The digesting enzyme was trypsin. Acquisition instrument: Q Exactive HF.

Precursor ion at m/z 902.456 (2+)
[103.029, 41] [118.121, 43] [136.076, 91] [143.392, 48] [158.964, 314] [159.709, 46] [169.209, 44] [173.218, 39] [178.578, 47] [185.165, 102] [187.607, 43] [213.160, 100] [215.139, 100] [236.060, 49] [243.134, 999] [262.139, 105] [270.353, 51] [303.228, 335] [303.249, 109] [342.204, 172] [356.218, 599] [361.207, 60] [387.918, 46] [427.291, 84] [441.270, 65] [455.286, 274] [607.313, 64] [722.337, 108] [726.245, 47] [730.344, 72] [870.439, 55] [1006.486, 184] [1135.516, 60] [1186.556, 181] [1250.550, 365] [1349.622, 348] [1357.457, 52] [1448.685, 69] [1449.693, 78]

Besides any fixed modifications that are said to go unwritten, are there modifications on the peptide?
Yes. Modification entry: oxidation on M12.

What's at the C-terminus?
Lysine (K)

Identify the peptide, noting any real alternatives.
- IEIVVDEGQVDM[Oxidation]VVDK (prob. 99%)

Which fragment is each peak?
185.165 = IV-28 internal | 213.160 = IV internal | 215.139 = a2 | 243.134 = b2 | 262.139 = y2 | 342.204 = EIV internal | 356.218 = b3 | 361.207 = y3 | 427.291 = a4 | 441.270 = EIVV internal | 455.286 = b4 | 607.313 = y5 | 722.337 = y6 | 1006.486 = y9 | 1186.556 = y11-64 | 1250.550 = y11 | 1349.622 = y12 | 1448.685 = y13 | 1449.693 = y13 isotope

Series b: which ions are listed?
b2, b3 and b4.

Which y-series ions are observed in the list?
y2, y3, y5, y6, y9, y11, y12 and y13.

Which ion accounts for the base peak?
m/z 243.134 represents b2, namely the first 2 residues (IE), charge 1+.

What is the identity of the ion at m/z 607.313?
At m/z 607.313: y5, corresponding to the last 5 residues (MVVDK), charge 1+.